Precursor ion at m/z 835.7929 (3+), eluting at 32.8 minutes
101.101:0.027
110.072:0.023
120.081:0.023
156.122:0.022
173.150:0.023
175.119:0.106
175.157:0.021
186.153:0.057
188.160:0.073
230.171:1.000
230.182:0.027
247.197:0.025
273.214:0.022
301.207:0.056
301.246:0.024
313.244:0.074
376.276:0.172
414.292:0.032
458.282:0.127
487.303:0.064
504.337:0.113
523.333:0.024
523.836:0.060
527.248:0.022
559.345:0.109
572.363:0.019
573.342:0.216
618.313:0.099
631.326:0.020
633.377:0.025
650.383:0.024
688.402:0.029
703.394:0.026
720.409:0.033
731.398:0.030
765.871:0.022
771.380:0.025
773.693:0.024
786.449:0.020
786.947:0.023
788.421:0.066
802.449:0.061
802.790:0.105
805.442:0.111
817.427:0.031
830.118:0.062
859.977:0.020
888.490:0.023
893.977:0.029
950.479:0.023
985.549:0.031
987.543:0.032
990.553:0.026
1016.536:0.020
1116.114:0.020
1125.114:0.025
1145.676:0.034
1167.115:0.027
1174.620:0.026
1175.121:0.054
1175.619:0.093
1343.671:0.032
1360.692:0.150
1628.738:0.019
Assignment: [+229.1629]-K[+100.0160]C[+57.0215]IGK[+229.1629]PGGSLDNSEQK[+229.1629]
Confidence in the match: very likely, 90%
Molecular formula: C98[13C]12H184N25[15N]3O35S
Monoisotopic mass: 2504.3513 Da
Protein: Mitochondrial import inner membrane translocase subunit Tim13 (Timm13, P62075)
Peak identities: 230.171 (tag ion), 376.276 (y1+), 458.282 (b1+), 487.303 (y2-NH3+), 504.337 (y2+), 527.248 (int PGGSLD), 573.342 (b5++), 618.313 (b2+), 633.377 (y3+), 650.383 (b7++), 688.402 (int C[+57.0215]IGK[+229.1629]), 720.409 (y4+), 731.398 (b3+), 788.421 (b4+), 817.427 (y5-NH3+), 830.118 (prec-NH3+++), 1145.676 (b5+), 1343.671 (y11-NH3+), 1360.692 (y11+)

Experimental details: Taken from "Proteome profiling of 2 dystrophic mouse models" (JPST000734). Organism of origin: Mus musculus. Peptides were generated by digestion with trypsin. Mass spectrometer: Q Exactive. Fragmentation method: HCD.